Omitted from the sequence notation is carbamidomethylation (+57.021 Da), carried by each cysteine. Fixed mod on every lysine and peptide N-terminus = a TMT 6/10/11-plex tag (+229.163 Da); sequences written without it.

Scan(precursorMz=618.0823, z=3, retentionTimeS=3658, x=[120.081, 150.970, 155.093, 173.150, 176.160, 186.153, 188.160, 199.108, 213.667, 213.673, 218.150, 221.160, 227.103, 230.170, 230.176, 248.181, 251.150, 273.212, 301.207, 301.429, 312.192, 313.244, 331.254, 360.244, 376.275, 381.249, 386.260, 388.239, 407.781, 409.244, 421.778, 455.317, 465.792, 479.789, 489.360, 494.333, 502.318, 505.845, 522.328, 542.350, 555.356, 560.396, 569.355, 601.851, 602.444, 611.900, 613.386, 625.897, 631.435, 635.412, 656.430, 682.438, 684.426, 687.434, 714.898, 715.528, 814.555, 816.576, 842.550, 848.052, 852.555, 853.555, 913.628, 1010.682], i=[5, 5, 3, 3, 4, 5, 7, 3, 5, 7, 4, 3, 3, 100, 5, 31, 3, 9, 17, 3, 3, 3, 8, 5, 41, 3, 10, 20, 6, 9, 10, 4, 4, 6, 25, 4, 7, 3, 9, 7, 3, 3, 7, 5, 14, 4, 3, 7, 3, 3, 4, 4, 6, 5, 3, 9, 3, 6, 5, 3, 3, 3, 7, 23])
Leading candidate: ASPKPPTLIIK (confidence 99%)
Formula: C79[13C]12H157N16[15N]3O20
Calculated mass: 1851.2166 Da
Cleavages seen: 9 of 10
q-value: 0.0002
Protein: Disks large-associated protein 3 (Dlgap3, Q6PFD5)
Fragment ions: {"376.275": "y1 +K", "489.360": "y2 +I", "602.444": "y3 +I", "715.528": "y4 +L", "816.576": "y5 +T", "913.628": "y6 +P", "1010.682": "y7 +P", "505.845": "y7++", "301.207": "b1 +A", "388.239": "b2 +S", "842.550": "b4 +PK", "421.778": "b4++", "569.355": "b7++ +PPT", "625.897": "b8++ +L", "682.438": "b9++ +I", "273.212": "a1", "360.244": "a2", "814.555": "a4", "312.192": "internal PTL", "409.244": "internal PPTL", "522.328": "internal PPTLI", "542.350": "internal SPK", "635.412": "internal PPTLII", "230.170": "cleaved tag"}

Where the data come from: This sample is of Mus musculus origin. Recorded for this sample: run type: fraction series; material: hippocampus; time: 12 months of age; extract: RIPA-insoluble fraction (8 M urea, 2% SDS); tmt mix: wild type and N40K transgenic; fraction: 33. Proteolysis: trypsin. Acquired on Q Exactive HF with HCD.